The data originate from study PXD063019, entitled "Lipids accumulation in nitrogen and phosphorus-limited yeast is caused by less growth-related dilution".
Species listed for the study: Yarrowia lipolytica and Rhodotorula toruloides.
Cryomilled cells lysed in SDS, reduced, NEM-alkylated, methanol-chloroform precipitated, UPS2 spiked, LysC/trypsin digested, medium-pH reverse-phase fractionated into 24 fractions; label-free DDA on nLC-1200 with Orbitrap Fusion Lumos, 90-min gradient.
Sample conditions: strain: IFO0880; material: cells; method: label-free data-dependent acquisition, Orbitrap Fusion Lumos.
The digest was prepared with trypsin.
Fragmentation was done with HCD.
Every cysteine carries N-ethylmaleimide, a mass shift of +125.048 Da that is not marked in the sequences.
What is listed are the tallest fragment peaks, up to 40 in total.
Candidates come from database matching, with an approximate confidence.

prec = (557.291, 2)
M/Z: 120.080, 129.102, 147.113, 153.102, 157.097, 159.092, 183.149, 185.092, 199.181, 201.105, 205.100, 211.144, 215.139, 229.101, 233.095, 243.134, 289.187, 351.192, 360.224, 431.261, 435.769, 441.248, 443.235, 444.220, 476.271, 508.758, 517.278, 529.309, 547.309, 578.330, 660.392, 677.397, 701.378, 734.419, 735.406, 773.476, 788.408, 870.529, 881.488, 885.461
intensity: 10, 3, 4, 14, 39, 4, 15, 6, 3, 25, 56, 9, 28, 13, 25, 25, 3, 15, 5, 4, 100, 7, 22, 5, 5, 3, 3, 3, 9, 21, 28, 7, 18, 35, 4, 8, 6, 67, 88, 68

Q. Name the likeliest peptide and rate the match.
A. TMFGVFAAAAK [99%]

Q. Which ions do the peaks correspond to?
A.
881.488 → y9
205.100 → a2
734.419 → y8
233.095 → b2
578.330 → y6
120.080 → imm F
677.397 → y7
441.248 → y9++
360.224 → y4
147.113 → y1
431.261 → y5
289.187 → y3
129.102 → y1-H2O

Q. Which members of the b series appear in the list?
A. b2.